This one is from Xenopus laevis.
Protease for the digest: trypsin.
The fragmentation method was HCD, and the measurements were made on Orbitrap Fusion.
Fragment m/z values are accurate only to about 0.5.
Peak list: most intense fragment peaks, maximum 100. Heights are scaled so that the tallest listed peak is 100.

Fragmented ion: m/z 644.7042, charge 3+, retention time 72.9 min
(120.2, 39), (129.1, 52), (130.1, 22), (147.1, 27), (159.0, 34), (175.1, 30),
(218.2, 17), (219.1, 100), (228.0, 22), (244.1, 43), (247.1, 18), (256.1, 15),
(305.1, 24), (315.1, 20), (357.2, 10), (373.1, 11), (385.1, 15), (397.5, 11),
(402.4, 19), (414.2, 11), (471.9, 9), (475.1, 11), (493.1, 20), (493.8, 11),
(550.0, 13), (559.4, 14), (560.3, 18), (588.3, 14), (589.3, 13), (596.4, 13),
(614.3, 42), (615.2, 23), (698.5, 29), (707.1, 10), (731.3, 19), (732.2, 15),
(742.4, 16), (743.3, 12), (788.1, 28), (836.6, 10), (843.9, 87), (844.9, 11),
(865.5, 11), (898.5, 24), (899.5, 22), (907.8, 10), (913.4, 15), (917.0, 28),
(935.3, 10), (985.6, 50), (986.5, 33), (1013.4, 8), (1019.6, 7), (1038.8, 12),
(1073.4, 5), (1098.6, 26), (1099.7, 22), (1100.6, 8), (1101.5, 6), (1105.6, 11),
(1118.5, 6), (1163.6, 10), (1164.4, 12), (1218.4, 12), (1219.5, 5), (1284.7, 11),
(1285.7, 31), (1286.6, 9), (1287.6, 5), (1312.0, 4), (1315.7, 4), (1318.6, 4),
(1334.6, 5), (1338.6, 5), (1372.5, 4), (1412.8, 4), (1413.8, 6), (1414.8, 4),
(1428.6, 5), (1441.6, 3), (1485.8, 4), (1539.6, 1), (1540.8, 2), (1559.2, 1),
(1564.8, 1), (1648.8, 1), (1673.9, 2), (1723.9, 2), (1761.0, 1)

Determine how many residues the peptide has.
Residues: 18.

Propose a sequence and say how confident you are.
{"VFSSVQWLSGVKPVLSAK": "99%"}

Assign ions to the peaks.
219.1 [a2], 843.9 [y16^2+], 129.1 [y1-18], 985.6 [y10], 614.3 [y6], 120.2 [immonium F], 159.0 [immonium W], 986.5 [y10 M+1], 917.0 [y17^2+], 147.1 [y1], 1098.6 [y11], 898.5 [y9], 305.1 [y3], 1099.7 [y11 M+1], 493.1 [y10^2+], 247.1 [b2], 218.2 [y2], 742.4 [y7], 550.0 [y11^2+], 1284.7 [y12], 707.1 [y13^2+], 471.9 [y13^3+], 1073.4 [b10-18], 1412.8 [y13], 1318.6 [b12]

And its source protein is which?
(E3-independent) E2 ubiquitin-conjugating enzyme (XELAEV_18044094mg, A0A974BYU7), residues 403 to 420; number of other genes with the same peptide: 2.